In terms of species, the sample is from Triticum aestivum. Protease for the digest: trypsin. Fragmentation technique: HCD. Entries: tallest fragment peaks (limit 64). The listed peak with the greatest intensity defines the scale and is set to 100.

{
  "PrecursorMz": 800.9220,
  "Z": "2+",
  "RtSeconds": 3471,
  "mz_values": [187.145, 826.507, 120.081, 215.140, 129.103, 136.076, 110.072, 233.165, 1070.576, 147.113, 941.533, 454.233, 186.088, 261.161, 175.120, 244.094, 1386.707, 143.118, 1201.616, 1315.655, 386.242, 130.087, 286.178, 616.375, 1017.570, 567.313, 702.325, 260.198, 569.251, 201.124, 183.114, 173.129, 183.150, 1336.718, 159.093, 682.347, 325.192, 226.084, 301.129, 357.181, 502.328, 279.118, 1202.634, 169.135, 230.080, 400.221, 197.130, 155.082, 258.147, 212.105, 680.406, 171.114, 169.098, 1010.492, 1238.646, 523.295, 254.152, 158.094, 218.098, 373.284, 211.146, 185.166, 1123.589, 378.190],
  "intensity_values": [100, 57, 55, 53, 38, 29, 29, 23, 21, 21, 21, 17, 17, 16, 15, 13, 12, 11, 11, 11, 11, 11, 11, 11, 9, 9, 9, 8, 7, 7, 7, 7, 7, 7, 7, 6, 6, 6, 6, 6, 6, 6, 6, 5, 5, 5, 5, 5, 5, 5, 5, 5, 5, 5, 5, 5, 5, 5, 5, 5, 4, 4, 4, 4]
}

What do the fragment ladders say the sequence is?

Since the precursor at m/z 800.9220 has charge 2+, its neutral mass is 1599.829 Da.

y ions in order from the C-terminus, measured from water plus a proton (19.018):
y1 147.113: +128.095 = K
y2 260.198: +113.085 = L/I
y3 373.284: +113.086 = L/I
y4 502.328: +129.044 = E
y5 616.375: +114.047 = N
y7 826.507: +210.132 = a gap that fits L/I + P (order open)
y8 941.533: +115.026 = D
y9 1070.576: +129.043 = E
y10 1201.616: +131.040 = M
y11 1315.655: +114.039 = N
y12 1386.707: +71.052 = A
What remains between the final y ion and the whole peptide (MH+)? 214.13 = a gap that fits L/I + T (order open)

b series, N-terminal end first, starting from the mass of a proton (1.007):
b2 215.140: +214.133 = a gap that fits L/I + T (order open)
b3 286.178: +71.038 = A
b4 400.221: +114.043 = N

From these steps alone: [gap 214.133]ANMED[gap 210.132]NELLK. Each L may be isoleucine.

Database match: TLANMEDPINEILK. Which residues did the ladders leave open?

TL weighs 214.132, for the gap of 214.133.
PI weighs 210.137, for the gap of 210.132.
The whole peptide comes to 1599.818 Da, against 1599.829 measured.

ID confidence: 90%
Identified fragments:
ion	m/z
y1+	147.113
y2+	260.198
y3+	373.284
y4+	502.328
y5+	616.375
y7+	826.507
y8+	941.533
y9+	1070.576
y10+	1201.616
y11+	1315.655
y12+	1386.707
b2+	215.140
b3+	286.178
b4+	400.221
y1-H2O+	129.103
y1-NH3+	130.087
b2-H2O+	197.130
a2+	187.145
int. AN-CO	158.094
int. PI-CO	183.150
int. AN	186.088
int. PI	211.146
int. NE-H2O	226.084
int. NE	244.094
int. INE	357.181
int. PINE	454.233
int. PINEI	567.313